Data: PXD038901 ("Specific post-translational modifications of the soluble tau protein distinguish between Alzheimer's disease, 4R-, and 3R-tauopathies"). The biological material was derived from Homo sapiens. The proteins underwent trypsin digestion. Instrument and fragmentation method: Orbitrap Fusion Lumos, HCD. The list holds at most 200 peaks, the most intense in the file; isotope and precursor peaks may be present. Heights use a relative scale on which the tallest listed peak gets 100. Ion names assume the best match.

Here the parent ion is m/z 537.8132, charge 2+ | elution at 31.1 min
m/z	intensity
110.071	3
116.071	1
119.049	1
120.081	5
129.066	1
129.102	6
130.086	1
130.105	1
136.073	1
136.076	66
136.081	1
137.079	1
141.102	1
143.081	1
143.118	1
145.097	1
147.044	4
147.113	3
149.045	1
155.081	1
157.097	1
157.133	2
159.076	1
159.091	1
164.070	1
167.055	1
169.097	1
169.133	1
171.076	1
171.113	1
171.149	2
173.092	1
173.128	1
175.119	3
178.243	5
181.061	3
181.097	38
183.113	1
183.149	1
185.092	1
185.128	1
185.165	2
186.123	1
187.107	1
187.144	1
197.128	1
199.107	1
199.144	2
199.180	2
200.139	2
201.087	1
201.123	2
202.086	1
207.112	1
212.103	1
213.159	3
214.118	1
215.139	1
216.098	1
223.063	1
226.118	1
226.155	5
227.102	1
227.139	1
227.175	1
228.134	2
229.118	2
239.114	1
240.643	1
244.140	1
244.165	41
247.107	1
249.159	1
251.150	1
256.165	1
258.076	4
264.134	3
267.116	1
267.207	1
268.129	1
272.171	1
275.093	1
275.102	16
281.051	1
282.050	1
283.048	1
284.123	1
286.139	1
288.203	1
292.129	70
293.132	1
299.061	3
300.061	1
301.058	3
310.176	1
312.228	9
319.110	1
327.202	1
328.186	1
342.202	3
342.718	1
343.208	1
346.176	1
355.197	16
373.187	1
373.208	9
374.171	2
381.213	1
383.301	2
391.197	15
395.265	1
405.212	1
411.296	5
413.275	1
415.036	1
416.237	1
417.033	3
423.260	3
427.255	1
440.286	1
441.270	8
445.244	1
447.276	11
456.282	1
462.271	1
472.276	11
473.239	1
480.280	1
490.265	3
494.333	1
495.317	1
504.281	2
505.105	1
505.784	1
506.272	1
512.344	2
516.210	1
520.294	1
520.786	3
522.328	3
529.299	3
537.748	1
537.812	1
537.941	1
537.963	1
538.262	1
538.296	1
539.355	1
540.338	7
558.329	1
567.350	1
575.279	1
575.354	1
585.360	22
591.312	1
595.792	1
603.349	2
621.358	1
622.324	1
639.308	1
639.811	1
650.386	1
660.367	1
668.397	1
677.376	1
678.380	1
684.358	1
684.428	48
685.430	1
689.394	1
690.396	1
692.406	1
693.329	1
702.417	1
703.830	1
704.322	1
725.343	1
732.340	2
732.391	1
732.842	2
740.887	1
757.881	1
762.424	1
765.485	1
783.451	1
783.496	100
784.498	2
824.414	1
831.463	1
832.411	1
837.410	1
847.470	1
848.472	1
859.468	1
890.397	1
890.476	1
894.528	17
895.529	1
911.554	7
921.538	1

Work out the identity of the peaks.
  147.113 y1
  244.165 y2
  373.208 y3
  472.276 y4
  585.360 y5
  684.428 y6
  342.718 y6^2
  783.496 y7
  911.554 y8
  456.282 y8^2
  292.129 b2
  391.197 b3
  490.265 b4
  603.349 b5
  702.417 b6
  831.463 b7
  129.102 y1-18
  130.086 y1-17
  226.155 y2-18
  227.139 y2-17
  355.197 y3-18
  567.350 y5-18
  765.485 y7-18
  894.528 y8-17
  447.276 y8-18^2
  275.102 b2-17
  373.187 b3-18
  374.171 b3-17
  473.239 b4-17
  264.134 a2
  462.271 a4
  575.354 a5
  529.299 parent-17^2
  537.812 parent^2
  171.149 internal-VV-28
  185.165 internal-VL-28
  199.107 internal-EP-28
  199.144 internal-VV
  200.139 internal-QV-28
  201.123 internal-VE-28
  213.159 internal-VL
  227.102 internal-EP
  228.134 internal-QV
  229.118 internal-VE
  312.228 internal-VVL
  327.202 internal-QVV
  342.202 internal-LVE
  411.296 internal-VVLV
  440.286 internal-QVVL
  441.270 internal-VLVE
  136.076 imm(Y)
  130.105 y1-18 iso1
  137.079 imm(Y) iso1
  293.132 b2 iso1
  343.208 internal-LVE iso1
  685.430 y6 iso1
  784.498 y7 iso1
  895.529 y8-17 iso1

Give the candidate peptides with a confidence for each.
YQVVLVEPK
Probability correct: 0.99
Next best: nothing close

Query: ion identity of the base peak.
The ion y7 accounts for m/z 783.496: the last 7 residues (VVLVEPK), charge 1+.